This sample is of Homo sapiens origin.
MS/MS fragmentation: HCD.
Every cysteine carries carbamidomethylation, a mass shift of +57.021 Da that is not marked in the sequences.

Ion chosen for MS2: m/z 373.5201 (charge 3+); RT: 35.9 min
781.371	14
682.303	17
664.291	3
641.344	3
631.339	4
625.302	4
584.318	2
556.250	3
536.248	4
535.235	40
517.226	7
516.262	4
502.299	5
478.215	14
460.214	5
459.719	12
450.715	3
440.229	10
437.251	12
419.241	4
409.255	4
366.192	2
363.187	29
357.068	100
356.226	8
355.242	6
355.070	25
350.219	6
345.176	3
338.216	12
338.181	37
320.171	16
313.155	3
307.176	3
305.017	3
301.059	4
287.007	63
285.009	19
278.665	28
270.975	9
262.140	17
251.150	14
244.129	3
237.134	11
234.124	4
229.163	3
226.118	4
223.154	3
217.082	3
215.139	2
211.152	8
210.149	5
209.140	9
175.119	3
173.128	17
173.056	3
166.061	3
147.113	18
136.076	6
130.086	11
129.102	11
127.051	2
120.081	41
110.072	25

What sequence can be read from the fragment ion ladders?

The precursor is at m/z 373.5201, its charge is 3+, and its neutral mass is 1117.538 Da.

y ladder as read from the C-terminus, with water plus a proton (19.018) as the base:
y1 147.113: +128.095 = K
y2 262.140: +115.027 = D
y3 363.187: +101.047 = T
y4 478.215: +115.028 = D
y5 535.235: +57.020 = G
y6 682.303: +147.068 = F
y7 781.371: +99.068 = V
From the final y ion to the full peptide (MH+): 337.17 = a gap, not read here

b ladder, starting at 1.007 for a proton, read from the N-terminus:
b 338.181: +337.174 = a gap, not read here
b 437.251: +99.070 = V
b 584.318: +147.067 = F
b 641.344: +57.026 = G

That gives [337.174]VFGDTDK; these steps do not settle the rest.

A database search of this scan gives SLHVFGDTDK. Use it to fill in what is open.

337.174: SLH, 337.175 by calculation
Total: 1117.540 Da calculated, 1117.538 Da from the precursor.

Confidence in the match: confident, 99%
Ion assignments: 147.11: y1 | 262.14: y2 | 363.19: y3 | 478.22: y4 | 535.24: y5 | 682.30: y6 | 781.37: y7 | 459.72: y8^2 | 516.26: y9^2 | 338.18: b3 | 437.25: b4 | 584.32: b5 | 641.34: b6 | 129.10: y1-18 | 130.09: y1-17 | 244.13: y2-18 | 345.18: y3-18 | 517.23: y5-18 | 664.29: y6-18 | 450.72: y8-18^2 | 320.17: b3-18 | 419.24: b4-18 | 173.13: a2 | 409.26: a4 | 173.06: internal GD | 209.14: internal HV-28 | 217.08: internal DT | 223.15: internal LH-28 | 237.13: internal HV | 251.15: internal LH | 350.22: internal LHV | 110.07: imm H | 120.08: imm F